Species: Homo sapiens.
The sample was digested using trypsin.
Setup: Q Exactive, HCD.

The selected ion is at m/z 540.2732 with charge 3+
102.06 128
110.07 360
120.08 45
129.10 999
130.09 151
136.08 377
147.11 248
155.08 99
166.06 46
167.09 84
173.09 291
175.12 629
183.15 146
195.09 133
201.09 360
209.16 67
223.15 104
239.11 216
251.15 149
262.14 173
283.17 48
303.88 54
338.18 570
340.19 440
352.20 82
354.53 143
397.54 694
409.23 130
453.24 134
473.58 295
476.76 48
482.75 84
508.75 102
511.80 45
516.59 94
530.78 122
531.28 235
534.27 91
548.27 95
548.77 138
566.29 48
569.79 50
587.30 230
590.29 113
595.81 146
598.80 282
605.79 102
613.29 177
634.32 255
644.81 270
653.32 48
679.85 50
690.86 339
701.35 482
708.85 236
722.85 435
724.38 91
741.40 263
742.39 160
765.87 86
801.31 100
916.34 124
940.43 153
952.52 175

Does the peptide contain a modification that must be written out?
No, there is none to report.

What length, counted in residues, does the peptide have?
Number of residues: 14.

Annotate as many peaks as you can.
175.12 -> y(1) +R; 409.23 -> y(3) +PH; 283.17 -> y(4)^2+ +R; 340.19 -> y(6)^2+ +GG; 453.24 -> y(8)^2+ +PE; 595.81 -> y(10)^2+ +ER; 653.32 -> y(11)^2+ +D; 473.58 -> y(12)^3+ +L; 516.59 -> y(13)^3+ +E; 201.09 -> b(2) +AE; 940.43 -> b(8); 605.79 -> b(11)^2+ +GGR; 722.85 -> b(13)^2+ +PH; 587.30 -> y(10)-17^2+; 644.81 -> y(11)-17^2+; 701.35 -> y(12)-17^2+; 765.87 -> y(13)-17^2+; 173.09 -> a(2); 534.27 -> precursor-18^3+; 102.06 -> Imm-E; 110.07 -> Imm-H

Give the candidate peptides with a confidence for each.
AELDERPEGGRPHR (confident)